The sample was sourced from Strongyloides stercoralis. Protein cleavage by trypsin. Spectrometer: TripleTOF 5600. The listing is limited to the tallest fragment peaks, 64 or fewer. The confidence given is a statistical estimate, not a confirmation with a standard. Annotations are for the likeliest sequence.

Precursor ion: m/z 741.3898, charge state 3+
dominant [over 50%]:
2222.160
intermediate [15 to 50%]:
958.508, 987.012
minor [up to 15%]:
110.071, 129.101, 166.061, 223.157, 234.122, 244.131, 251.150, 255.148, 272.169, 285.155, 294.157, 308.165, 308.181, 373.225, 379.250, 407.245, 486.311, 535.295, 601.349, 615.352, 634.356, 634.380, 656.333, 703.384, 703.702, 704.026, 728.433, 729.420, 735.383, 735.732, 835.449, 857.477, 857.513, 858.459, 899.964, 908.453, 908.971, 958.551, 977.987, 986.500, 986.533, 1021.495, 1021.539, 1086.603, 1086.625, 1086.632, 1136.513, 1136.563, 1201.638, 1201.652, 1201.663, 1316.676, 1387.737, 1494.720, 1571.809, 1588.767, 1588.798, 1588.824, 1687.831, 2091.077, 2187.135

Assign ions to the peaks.
imm H (110.071), a(2) (223.157), b(2) (251.150), y(2)-NH3 (255.148), y(2) (272.169), GVQ internal (285.155), HGV internal (294.157), y(5)²⁺ (308.181), y(3) (373.225), b(4) (407.245), y(4) (486.311), b(5) (535.295), y(5) (615.352), b(6) (634.356), b(7)-H2O (703.384), y(6) (728.433), precursor-H2O³⁺ (735.383), b(8) (835.449), y(7) (857.477), y(16)²⁺ (908.453), y(8) (958.508), y(18)-NH3²⁺ (977.987), y(18)²⁺ (986.500), b(10) (1021.495), y(9) (1086.625), b(11) (1136.513), y(10) (1201.638), y(11) (1316.676), b(14) (1494.720), y(14) (1588.767), y(15) (1687.831), y(19)-H2O (2091.077)

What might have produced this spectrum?
LHGVQVSNADDKTEIEITPR, probability 0.99

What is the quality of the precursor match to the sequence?
With a calculated m/z of 741.3852, the error comes to +6.2 ppm.

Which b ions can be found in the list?
b2, b4, b5, b6, b8, b10, b11 and b14.